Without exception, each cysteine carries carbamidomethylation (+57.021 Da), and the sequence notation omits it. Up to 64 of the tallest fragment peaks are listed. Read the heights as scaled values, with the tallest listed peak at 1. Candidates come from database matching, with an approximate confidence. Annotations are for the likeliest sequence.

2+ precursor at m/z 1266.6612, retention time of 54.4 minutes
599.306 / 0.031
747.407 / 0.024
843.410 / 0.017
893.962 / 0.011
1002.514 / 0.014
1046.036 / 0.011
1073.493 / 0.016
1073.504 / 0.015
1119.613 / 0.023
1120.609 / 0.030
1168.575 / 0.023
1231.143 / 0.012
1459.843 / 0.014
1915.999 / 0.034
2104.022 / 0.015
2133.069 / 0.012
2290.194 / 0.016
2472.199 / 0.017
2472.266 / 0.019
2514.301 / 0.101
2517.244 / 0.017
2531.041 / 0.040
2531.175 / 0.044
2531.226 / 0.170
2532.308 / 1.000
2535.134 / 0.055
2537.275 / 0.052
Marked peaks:
- b6-H2O, 599.306
- b8, 843.410
- b10, 1073.504
- y11, 1119.613
- y11 isotope, 1120.609
- b11-H2O, 1168.575
- y14, 1459.843
- y18, 1915.999
- y22, 2290.194
- precursor, 2532.308
Best hit: IELSSSPQ(deam)TEINLPYITATATGPK (confidence 0.60)
Neutral mass: 2531.308 Da

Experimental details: The sample under study is from Chryseobacterium nematophagum. Conditions of this sample: material: culture supernatant (secreted proteins); time: overnight culture; extract: TCA precipitation. Protein digestion was performed with trypsin. The measurements were made on timsTOF HT.